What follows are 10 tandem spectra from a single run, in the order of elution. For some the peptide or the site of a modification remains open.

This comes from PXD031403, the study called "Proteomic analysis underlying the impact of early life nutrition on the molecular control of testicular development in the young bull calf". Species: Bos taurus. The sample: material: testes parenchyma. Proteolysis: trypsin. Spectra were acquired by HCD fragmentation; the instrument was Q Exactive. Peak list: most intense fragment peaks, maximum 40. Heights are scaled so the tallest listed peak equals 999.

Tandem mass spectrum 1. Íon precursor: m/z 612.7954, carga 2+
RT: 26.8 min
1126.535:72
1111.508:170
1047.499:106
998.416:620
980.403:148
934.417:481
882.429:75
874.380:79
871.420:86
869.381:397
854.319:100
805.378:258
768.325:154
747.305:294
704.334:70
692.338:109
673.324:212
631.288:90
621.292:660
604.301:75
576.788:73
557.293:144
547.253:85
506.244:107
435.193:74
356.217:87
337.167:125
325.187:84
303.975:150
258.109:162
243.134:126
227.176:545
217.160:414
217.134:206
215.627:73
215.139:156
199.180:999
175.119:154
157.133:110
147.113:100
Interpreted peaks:
147.113 y1
621.292 y5
768.325 y6
869.381 y7
435.193 y7(2+)
998.416 y8
1111.508 y9
227.176 b2
356.217 b3
604.301 b5
557.293 y5-64
704.334 y6-64
805.378 y7-64
934.417 y8-64
980.403 y8-18
1047.499 y9-64
547.253 y9-18(2+)
199.180 a2
215.139 int LE-28
243.134 int LE
ID: ILETM[+15.9949]PM[+15.9949]TEK (99%)
Modifications: oxidation on M5 and oxidation on M7

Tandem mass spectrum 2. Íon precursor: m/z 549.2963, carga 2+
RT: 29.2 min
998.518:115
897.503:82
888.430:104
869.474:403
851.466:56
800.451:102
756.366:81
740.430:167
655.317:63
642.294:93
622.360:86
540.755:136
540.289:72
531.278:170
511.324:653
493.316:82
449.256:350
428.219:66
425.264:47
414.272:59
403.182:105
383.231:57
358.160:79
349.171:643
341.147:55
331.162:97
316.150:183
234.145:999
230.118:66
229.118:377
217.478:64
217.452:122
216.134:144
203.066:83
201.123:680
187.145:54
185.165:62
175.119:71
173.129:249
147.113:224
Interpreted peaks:
147.113 y1
414.272 y4
511.324 y5
740.430 y7
869.474 y8
998.518 y9
229.118 b2
358.160 b3
622.360 y6-17
851.466 y8-18
201.123 a2
540.289 p-18(2+)
ID: VEETQPPGIK (99%)
Modifications: none

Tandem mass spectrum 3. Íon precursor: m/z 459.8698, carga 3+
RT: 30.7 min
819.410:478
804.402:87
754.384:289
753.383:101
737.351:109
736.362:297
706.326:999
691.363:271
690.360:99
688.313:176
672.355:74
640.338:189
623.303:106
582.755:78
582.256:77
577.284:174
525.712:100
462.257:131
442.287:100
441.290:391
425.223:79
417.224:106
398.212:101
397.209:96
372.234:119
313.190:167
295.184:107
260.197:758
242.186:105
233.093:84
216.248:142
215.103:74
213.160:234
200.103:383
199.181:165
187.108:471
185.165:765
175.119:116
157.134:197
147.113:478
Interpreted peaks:
147.113 y1
525.712 y9(2+)
582.256 y10(2+)
215.103 b2
187.108 a2
582.755 y10(2+) 13C
ID: DVLC[+57.0215]M[+15.9949]GHAEMAK (65%); else DVLC[+57.0215]MGHAEM[+15.9949]AK (25%)
Likely also present: VLEDSDLK [z=2] - b2 213.160, y2 260.197, y4 462.257, y5 577.284, y6 706.326, y7 819.410

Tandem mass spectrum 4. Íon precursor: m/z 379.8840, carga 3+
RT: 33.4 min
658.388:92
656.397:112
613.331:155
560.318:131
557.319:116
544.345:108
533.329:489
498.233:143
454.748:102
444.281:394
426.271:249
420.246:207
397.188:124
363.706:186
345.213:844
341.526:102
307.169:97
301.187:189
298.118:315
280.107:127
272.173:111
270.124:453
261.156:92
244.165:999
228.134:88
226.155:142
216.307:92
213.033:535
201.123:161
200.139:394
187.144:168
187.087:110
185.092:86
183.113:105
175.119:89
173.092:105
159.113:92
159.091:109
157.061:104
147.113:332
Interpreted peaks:
175.119 y1
658.388 y5
ID: IQTHLQEIR (90%)
Modifications: none

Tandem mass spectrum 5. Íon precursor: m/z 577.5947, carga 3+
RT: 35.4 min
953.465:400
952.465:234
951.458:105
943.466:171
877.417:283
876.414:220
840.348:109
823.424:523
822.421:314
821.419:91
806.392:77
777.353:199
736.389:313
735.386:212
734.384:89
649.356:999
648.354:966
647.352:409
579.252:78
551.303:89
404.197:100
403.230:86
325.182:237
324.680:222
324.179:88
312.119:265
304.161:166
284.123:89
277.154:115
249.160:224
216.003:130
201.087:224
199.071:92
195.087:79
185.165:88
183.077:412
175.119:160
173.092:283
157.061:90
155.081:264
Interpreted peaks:
777.353 y7
195.087 b2
579.252 b6-18
ID: GHTDSVEDISFDHSGK (55%)

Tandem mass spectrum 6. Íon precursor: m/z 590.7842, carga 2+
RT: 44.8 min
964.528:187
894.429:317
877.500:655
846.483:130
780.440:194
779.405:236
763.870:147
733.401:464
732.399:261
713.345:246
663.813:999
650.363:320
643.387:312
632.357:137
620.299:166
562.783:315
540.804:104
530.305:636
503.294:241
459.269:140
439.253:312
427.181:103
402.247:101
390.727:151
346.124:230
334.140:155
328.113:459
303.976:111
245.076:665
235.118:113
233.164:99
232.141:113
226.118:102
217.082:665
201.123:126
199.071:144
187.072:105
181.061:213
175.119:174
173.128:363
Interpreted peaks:
175.119 y1
402.247 y3
503.294 y4
650.363 y5
779.405 y6
894.429 y7
632.357 y5-18
ID: GAGTDEFTLNR (90%)
Modifications: none
Likely also present: DETVSDC[+57.0215]SPHIANIGR [z=3] - y2 232.141, b2 245.076, b3 346.124, y4 459.269, y5 530.305, y6 643.387, y8 877.500, y9 964.528

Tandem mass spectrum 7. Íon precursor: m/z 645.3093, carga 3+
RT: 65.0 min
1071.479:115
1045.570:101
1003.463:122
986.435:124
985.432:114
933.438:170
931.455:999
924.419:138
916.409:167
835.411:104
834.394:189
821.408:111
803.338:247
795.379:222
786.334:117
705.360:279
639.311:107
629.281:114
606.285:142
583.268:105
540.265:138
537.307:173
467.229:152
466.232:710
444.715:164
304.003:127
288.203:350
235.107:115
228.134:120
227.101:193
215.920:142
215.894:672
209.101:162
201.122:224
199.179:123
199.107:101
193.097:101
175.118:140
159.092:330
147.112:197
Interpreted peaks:
147.112 y1
606.285 y5
705.360 y6
834.394 y7
931.455 y8
466.232 y8(2+)
803.338 b6
1003.463 b8
201.122 y2-17
786.334 b6-17
986.435 b8-17
639.311 p-18(3+)
199.107 int PE-28
227.101 int PE
228.134 int NL
583.268 int PEVQE
159.092 imm. W
ID: WTTHYNLSPEVQEMAK (90%)
Modifications: none

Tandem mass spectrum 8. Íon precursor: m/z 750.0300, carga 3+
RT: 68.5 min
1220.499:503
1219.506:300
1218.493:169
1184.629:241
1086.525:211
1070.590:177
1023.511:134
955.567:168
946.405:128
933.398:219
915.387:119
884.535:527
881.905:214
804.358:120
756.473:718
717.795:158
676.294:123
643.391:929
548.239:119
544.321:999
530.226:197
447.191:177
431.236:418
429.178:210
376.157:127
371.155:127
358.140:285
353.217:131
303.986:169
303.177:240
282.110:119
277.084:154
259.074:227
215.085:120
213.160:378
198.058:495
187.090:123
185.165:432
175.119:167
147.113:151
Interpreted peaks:
175.119 y1
303.177 y2
431.236 y3
544.321 y4
643.391 y5
756.473 y6
884.535 y7
955.567 y8
1070.590 y9
1184.629 y10
277.084 b2
376.157 b3
447.191 b4
548.239 b5
676.294 b6
804.358 b7
933.398 b8
259.074 b2-18
358.140 b3-18
429.178 b4-18
530.226 b5-18
915.387 b8-18
185.165 int LV-28
213.160 int LV
ID: EM[+15.9949]VATQQEMNDAQLVLQQR (99%)
Modifications: oxidation on M2

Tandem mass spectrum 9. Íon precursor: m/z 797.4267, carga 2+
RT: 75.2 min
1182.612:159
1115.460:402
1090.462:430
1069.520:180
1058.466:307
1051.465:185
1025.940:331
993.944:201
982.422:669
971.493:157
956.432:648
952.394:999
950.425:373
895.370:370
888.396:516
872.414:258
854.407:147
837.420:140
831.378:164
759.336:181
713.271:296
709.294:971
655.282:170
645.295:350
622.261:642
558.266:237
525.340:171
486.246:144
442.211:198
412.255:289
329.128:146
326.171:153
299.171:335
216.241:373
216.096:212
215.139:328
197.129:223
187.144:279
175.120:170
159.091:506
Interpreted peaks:
956.432 y8
1069.520 y9
299.171 b3
412.255 b4
525.340 b5
ID: NALLLLPEDQQDPK (90%)
Modifications: none

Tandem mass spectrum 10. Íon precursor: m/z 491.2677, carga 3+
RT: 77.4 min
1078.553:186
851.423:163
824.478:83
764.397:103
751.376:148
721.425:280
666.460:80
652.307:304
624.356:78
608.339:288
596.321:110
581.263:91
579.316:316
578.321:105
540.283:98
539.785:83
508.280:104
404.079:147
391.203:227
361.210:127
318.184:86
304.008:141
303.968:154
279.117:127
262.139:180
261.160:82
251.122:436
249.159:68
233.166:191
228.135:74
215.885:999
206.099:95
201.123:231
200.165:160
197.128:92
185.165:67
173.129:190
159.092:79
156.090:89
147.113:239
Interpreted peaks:
147.113 y1
261.160 y4(2+)
608.339 y5
721.425 y6
361.210 y6(2+)
581.263 b5
652.307 b6
751.376 b7
391.203 y3-17
201.123 a2
ID: DLTHNAVISINFK (99%)
Modifications: none